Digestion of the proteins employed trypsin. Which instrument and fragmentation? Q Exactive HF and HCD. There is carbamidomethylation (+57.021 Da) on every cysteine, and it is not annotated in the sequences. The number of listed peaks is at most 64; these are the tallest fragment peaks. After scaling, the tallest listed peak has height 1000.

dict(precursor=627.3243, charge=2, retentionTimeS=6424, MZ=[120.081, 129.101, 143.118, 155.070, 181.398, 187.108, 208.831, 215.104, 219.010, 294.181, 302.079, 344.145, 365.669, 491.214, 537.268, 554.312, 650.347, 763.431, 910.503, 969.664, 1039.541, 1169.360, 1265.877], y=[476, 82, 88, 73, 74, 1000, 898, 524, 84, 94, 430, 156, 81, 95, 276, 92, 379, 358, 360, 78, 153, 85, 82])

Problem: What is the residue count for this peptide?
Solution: 10 residues in total.

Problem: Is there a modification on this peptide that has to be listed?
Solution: None to report.

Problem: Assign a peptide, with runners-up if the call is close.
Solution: DVEFLLDQFK
Match probability: 99%

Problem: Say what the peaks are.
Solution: 294.181 = y(2), 537.268 = y(4), 650.347 = y(5), 763.431 = y(6), 910.503 = y(7), 1039.541 = y(8), 215.104 = b(2), 344.145 = b(3), 491.214 = b(4), 129.101 = y(1)-H2O, 187.108 = a(2), 120.081 = imm F